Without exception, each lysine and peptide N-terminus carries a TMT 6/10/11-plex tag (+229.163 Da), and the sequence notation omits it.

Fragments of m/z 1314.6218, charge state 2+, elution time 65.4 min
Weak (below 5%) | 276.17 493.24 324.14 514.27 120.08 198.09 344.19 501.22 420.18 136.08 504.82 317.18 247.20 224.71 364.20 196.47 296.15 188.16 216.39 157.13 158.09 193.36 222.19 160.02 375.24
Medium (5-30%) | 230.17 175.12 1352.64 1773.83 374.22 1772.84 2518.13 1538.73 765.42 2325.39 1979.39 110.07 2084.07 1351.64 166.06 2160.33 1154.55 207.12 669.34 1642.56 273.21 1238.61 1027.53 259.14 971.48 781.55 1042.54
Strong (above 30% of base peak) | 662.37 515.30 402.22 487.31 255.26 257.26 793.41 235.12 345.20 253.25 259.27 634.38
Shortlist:
  DGIFMPHWNM[+15.9949]NANSVMYVTR (high)
PTMs: oxidation on M10 | Formula: C113[13C]4H175N30[15N]O32S3 | Calculated mass: 2627.2286 Da | Precursor mass error: +0.2 ppm | Explained intensity: 63% | Bond coverage: 11 of 19 | Protein: Cupin type-1 domain-containing protein (KIW84_032049, A0A9D4XTC5)
Peaks accounted for: {"662.37": "b4+", "515.30": "b3+", "402.22": "b2+", "487.31": "a3+", "793.41": "b5+", "235.12": "int(PH)", "345.20": "b1+", "634.38": "a4+", "230.17": "tag ion", "175.12": "y1+", "374.22": "a2+", "765.42": "a5+", "110.07": "immonium H", "1351.64": "y12-CH4SO+", "1154.55": "y10+", "207.12": "int(PH-CO)", "669.34": "y5+", "1027.53": "b7+", "259.14": "y2-NH3+", "276.17": "y2+", "324.14": "int(HW)", "120.08": "immonium F", "136.08": "immonium Y", "296.15": "int(HW-CO)", "158.09": "y1-NH3+", "375.24": "y3+"}

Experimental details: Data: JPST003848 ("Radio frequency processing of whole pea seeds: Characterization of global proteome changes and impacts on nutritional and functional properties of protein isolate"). Sampled organism(s): Lathyrus oleraceus subsp. oleraceus. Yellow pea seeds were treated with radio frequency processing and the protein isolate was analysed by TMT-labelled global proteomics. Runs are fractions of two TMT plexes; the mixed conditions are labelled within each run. Sample details: material: seed protein isolate. Protease used: trypsin. Source instrument: Q Exactive.